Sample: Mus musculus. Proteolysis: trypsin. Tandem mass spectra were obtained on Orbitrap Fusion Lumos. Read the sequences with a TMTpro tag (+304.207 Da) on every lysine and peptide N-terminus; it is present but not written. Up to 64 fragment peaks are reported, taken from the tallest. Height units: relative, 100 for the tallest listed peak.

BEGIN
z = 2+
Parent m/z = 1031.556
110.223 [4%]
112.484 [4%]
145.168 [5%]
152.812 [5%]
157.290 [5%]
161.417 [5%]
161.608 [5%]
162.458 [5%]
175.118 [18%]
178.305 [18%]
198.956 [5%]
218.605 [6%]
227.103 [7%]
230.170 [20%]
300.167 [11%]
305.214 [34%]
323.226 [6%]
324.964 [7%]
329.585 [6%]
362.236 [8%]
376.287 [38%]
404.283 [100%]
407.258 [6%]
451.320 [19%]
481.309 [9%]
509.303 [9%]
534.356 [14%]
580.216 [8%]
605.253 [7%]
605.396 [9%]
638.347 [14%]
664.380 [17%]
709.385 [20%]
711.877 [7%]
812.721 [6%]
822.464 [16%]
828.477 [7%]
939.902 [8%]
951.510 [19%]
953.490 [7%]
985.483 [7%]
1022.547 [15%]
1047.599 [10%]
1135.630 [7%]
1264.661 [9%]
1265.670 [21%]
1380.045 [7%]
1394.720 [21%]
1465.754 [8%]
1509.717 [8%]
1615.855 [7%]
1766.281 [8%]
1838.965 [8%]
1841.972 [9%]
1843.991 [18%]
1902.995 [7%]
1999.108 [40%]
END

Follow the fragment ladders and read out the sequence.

The precursor at m/z 1031.556 with charge 2+ has a neutral mass of 2061.097 Da.

In the b series, reading runs from the N-terminus and begins at a proton (1.007):
b1 362.236: +361.229 = G with the terminal +304.21
b2 509.303: +147.067 = F
b3 638.347: +129.044 = E
b4 709.385: +71.038 = A
b5 822.464: +113.079 = L/I
b6 951.510: +129.046 = E
b7 1022.547: +71.037 = A
b8 1135.630: +113.083 = L/I
Beyond the last b ion, up to the whole peptide (MH+, less water): 908.46 = residues left unassigned

Result: GFEALEAL[gap 908.46], incomplete where a mass is shown. Each L may be isoleucine.

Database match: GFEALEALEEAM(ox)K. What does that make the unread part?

The gap of 908.46 is EEAM(ox)K(tmtpro), calculated 908.460.
Total: 2061.095 Da calculated, 2061.097 Da from the precursor.

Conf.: almost certain, 99%
Peak assignments:
intact tag: 305.214
b1: 362.236
y1: 451.320
a2: 481.309
b2: 509.303
y2-CH4SO: 534.356
y3-CH4SO: 605.396
b3: 638.347
b4: 709.385
b5: 822.464
b6: 951.510
b7: 1022.547
y7-CH4SO: 1047.599
b8: 1135.630